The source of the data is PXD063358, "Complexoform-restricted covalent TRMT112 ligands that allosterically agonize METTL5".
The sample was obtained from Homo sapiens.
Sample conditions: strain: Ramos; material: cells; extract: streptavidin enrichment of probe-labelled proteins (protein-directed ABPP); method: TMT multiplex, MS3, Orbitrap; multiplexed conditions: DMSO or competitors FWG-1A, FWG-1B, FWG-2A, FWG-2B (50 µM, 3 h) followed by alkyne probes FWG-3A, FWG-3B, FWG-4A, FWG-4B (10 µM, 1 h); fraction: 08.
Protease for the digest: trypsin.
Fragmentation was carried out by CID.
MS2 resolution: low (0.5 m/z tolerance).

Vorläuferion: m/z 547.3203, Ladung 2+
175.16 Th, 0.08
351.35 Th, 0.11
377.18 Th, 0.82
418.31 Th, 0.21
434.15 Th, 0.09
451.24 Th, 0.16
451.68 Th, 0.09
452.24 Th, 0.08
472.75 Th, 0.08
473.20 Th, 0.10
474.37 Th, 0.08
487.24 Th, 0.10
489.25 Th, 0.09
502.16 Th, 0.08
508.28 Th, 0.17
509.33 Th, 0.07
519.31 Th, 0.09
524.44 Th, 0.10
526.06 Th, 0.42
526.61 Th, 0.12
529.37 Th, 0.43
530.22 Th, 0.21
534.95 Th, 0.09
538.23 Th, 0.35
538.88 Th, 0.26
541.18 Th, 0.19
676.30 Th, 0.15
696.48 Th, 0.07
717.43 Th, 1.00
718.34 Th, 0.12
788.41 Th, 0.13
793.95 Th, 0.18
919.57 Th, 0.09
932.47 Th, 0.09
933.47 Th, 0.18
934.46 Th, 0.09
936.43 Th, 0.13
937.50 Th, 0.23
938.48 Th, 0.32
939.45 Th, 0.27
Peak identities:
* 175.16 = y1
* 377.18 = y3
* 676.30 = y6
* 418.31 = b1
* 489.25 = b2
* 717.43 = b4
* 788.41 = b5
* 919.57 = b6
* 538.23 = precursor-H2O 2+
* 718.34 = b4 M+1
Proposed sequence: (+304.21)-LALDAMR (90%)
Mods: a TMTpro tag on the N-terminus | Chemical formula: C41[13C]7H85N11[15N]2O13S | Calculated monoisotopic mass: 1092.6286 Da | Mass error: -2.3 ppm | Share of listed intensity explained: 39% | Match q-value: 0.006 | Species: Homo sapiens | Precursor neutral mass: 1092.626 Da